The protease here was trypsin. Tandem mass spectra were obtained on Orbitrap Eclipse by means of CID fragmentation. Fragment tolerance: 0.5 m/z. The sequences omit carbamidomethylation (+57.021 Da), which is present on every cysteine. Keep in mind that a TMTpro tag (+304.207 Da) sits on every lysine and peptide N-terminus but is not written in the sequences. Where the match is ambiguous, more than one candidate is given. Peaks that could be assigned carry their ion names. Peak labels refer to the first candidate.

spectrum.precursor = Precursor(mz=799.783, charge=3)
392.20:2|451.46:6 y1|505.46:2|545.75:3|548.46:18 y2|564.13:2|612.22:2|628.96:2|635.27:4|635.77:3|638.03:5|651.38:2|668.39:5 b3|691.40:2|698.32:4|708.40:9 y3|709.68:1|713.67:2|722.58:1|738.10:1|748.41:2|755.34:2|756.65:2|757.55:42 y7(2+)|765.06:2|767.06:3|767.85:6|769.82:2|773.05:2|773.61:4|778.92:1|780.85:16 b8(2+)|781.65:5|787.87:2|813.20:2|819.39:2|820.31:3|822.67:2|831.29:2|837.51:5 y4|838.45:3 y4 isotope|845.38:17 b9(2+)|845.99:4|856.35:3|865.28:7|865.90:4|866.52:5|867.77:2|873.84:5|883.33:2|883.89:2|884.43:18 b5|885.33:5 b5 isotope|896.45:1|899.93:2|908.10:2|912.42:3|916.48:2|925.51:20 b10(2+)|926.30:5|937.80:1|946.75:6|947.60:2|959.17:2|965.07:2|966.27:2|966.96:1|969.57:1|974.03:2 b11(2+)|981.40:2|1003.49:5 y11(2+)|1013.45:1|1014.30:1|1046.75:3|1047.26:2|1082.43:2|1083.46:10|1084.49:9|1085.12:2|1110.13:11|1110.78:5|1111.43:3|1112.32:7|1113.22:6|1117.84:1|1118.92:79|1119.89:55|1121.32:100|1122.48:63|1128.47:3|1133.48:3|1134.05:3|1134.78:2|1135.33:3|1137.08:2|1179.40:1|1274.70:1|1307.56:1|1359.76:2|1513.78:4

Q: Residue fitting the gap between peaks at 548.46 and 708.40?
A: Gap 159.94: cysteine (C) with carbamidomethylation, residue mass 160.03.

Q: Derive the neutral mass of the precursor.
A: Taking the proton mass 1.00728 off the m/z and then multiplying by 3 gives 2396.327 Da.

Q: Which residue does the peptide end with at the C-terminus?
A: Lysine, i.e. K.

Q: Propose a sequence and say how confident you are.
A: SLYSEPFKECPK, very high

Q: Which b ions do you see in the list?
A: b3, b5, b8, b9, b10 and b11.

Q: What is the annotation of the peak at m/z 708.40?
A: The peak at m/z 708.40 belongs to y3, i.e. the last 3 residues (CPK), charge 1+.

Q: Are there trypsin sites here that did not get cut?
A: 1, on the C-terminal side of K8.